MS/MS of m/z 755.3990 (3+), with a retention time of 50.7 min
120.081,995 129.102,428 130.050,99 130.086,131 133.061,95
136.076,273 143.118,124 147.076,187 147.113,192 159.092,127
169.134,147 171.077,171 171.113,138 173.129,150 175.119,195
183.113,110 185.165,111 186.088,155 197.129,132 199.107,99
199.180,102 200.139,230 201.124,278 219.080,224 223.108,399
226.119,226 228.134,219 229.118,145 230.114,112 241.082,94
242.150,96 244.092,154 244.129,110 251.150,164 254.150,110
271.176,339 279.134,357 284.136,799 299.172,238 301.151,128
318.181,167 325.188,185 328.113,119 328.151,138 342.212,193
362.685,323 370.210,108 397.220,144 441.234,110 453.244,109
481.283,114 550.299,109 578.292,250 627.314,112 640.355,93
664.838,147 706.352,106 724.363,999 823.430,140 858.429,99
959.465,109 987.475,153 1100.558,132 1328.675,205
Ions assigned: y1 = 147.076 | y2 = 284.136 | y3 = 397.220 | y5 = 627.314 | y6 = 724.363 | y6²⁺ = 362.685 | y7 = 823.430 | b3 = 186.088 | b4 = 299.172 | b5 = 370.210 | b11 = 987.475 | b12 = 1100.558 | b14 = 1328.675 | b14²⁺ = 664.838 | y1-NH3 = 130.050 | y6-H2O = 706.352 | b6-H2O = 453.244 | a4 = 271.176 | a5 = 342.212 | internal-GGL = 228.134 | internal-GLA = 242.150 | internal-GDK = 301.151 | internal-PTE = 328.151 | internal-PTEI = 441.234 | internal-PTEIH = 578.292
ID: AGGLATTGDKDILDIVPTEIHQ - secure, 99%
Chemical formula: C98H162N26O35 | Calculated monoisotopic mass: 2263.1696 Da | Mass error: +2.5 ppm | Matched intensity: 43% | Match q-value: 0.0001 | Cleavage: one end was not made by the enzyme | Order not shown by the fragments: A1-G3, T6-D11, L13-D14, T18-E19

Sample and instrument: Source organism: Mus musculus. The sample: material: kidney mitochondrial membranes; genotype: Ndufs4 knockout (-/-); health: Leigh syndrome model; time: age 4-5 weeks. Proteolysis: trypsin. The instrument was Q Exactive HF, and the fragmentation method was HCD.